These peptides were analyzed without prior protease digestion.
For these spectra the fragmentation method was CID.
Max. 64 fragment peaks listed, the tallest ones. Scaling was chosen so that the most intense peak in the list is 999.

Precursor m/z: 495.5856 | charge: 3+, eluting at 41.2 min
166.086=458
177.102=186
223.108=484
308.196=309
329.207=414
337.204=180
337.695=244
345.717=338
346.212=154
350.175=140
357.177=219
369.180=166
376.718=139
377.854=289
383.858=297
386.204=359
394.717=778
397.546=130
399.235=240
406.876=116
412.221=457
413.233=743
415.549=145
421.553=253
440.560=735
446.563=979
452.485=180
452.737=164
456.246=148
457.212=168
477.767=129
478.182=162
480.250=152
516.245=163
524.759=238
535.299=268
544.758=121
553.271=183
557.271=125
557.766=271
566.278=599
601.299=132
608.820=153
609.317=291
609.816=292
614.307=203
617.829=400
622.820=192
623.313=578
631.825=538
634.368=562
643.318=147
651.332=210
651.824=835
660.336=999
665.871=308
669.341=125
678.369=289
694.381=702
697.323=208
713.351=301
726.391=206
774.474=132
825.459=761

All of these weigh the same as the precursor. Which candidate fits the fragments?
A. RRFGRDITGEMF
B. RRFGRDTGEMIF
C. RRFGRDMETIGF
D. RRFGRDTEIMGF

The answer is RRFGRDMETIGF, option C. Compare the matched b and y ions: 5 for A, 5 for B, 9 for C and 7 for D.

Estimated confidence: 99%
Assigned peaks: 166.086: y1; 223.108: y2; 566.278: y5; 697.323: y6; 337.204: b5(2+); 394.717: b6(2+); 524.759: b8(2+); 631.825: b10(2+); 660.336: b11(2+); 386.204: b6-17(2+); 516.245: b8-17(2+); 622.820: b10-18(2+); 623.313: b10-17(2+); 651.332: b11-18(2+); 651.824: b11-17(2+)